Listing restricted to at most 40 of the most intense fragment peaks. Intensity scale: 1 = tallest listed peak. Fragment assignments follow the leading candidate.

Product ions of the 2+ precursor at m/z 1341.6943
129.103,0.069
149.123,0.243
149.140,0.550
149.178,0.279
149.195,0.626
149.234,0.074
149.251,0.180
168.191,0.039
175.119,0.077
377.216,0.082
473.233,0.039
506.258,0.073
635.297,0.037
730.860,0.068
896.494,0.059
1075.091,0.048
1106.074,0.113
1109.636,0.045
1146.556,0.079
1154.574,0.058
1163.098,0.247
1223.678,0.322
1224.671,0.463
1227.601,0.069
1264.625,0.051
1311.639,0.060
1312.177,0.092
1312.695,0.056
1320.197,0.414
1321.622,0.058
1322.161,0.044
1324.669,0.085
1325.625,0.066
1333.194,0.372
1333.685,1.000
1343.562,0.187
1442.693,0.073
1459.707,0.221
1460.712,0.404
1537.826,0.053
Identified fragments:
175.119 → y1 +R
377.216 → y3 +TT
506.258 → y4 +E
635.297 → y5 +E
1146.556 → y10
1459.707 → y13 +ALE
473.233 → b4
896.494 → b8
1223.678 → b11 +LVD
1442.693 → y13-NH3
1333.194 → precursor-NH3²⁺
1224.671 → b11 13C
1333.685 → precursor-NH3²⁺ 13C
Peptide candidates: {"TKENPVQVLVDALENSGPREETTR": "fairly high"}
Mods: none | Elemental formula: C112H188N34O42 | Calculated monoisotopic mass: 2681.3620 Da | Error: +4.5 ppm | Share of listed intensity explained: 40% | Backbone bonds with an ion: 8 of 23 | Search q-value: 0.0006 | Measured neutral mass: 2681.374 Da | Residues whose order the peaks leave open: T1-N4, P5-V8, L9-D11, A12-E14, N15-R19

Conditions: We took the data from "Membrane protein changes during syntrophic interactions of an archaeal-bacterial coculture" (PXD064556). The study's record names Nitratidesulfovibrio vulgaris str. Hildenborough and Methanococcus maripaludis S2. Recorded for this sample: treatment: monoculture; material: whole cells; medium: CCMA medium, anaerobic, 37 °C; time: stationary phase. Peptides were generated by digestion with trypsin. The instrument in this experiment was Orbitrap Exploris 480; ions were fragmented by HCD.